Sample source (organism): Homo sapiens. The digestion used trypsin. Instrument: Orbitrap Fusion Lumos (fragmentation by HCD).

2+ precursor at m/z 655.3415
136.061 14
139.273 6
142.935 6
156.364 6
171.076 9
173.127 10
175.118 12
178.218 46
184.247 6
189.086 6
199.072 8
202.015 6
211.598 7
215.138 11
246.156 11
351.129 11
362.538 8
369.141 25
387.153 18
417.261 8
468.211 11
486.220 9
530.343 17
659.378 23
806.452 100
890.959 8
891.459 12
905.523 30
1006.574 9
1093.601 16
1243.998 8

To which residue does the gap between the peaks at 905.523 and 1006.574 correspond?
With a residue mass of 101.048, threonine (T) matches the gap of 101.051.

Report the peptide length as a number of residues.
It has 10 residues.

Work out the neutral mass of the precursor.
Mass (neutral) 1308.668 Da, computed as (m/z − 1.00728) × 2.

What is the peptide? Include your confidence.
1. ESSTVFELK[GG]R: 0.99

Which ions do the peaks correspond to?
175.118: y1+
417.261: y2+
530.343: y3+
659.378: y4+
806.452: y5+
905.523: y6+
1006.574: y7+
1093.601: y8+
199.072: b2-H2O+
387.153: b4-H2O+
486.220: b5-H2O+
189.086: a2+